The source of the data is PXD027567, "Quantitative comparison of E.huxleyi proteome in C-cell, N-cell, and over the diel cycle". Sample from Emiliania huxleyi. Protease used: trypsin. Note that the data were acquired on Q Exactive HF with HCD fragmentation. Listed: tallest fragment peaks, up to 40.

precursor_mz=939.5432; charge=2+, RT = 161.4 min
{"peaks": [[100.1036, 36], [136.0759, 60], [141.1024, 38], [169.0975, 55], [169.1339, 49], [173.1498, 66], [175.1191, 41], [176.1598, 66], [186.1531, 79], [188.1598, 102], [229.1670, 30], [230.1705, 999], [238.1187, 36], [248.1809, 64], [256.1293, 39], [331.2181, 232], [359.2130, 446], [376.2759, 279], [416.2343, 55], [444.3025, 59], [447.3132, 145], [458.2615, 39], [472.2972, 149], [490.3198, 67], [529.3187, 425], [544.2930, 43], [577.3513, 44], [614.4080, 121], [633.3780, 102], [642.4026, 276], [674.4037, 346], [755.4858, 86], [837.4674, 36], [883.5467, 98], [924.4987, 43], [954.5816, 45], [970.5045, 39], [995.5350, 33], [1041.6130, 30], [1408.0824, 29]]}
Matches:
  (+229.16)-ELGLLQASYPSNK(+229.16)	secure
Modified residues: a TMT 6/10/11-plex tag on the N-terminus and a TMT 6/10/11-plex tag on K13
Elemental formula: C79[13C]8H142N18[15N]2O25
Error: +2.9 ppm
Cleavages seen: 12 of 12
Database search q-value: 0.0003
Precursor neutral mass: 1877.072 Da
Stretches of unproven order: none
Ions assigned: 230.1705 (intact tag) | 359.2130 (b1) | 529.3187 (b3) | 674.4037 (y4) | 376.2759 (y1) | 642.4026 (b4) | 331.2181 (a1) | 472.2972 (b2) | 614.4080 (a4) | 883.5467 (b6) | 755.4858 (b5) | 490.3198 (y2) | 136.0759 (immonium Y) | 444.3025 (a2) | 954.5816 (b7) | 577.3513 (y3) | 924.4987 (y6) | 837.4674 (y5) | 995.5350 (y7) | 1041.6130 (b8)